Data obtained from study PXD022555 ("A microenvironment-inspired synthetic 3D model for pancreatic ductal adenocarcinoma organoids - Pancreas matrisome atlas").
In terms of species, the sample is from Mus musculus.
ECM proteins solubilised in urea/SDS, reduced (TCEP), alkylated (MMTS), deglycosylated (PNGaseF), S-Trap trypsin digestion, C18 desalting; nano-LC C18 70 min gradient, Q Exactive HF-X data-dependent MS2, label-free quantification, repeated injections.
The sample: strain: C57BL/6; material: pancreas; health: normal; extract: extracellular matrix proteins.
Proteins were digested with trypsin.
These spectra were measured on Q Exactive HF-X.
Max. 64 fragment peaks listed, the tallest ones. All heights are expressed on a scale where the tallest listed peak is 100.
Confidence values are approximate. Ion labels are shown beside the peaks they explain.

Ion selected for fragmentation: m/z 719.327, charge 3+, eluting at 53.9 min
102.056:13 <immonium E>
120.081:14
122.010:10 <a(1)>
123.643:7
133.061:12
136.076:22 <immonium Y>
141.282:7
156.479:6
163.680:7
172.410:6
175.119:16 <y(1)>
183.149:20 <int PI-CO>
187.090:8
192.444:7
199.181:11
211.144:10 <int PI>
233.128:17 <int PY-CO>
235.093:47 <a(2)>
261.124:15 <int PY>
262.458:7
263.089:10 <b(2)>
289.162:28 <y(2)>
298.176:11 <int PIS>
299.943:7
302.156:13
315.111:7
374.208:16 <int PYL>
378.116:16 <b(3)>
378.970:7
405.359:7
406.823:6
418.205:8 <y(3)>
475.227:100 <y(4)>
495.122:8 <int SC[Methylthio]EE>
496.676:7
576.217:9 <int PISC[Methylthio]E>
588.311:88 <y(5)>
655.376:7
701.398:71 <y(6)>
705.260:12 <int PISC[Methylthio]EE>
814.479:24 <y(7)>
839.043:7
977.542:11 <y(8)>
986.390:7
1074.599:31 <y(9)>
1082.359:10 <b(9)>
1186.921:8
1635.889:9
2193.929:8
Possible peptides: {"C[Methylthio]IDPISC[Methylthio]EEPYLLIGENR": "99%"}
Modifications: methylthio (MMTS) blocking on C1 and methylthio (MMTS) blocking on C7
Formula: C91H146N22O30S4
Backbone bonds with an ion: 11 of 17
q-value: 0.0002
Precursor neutral mass: 2154.959 Da
Order not fixed by the main ion series: C1-I2, P4-E9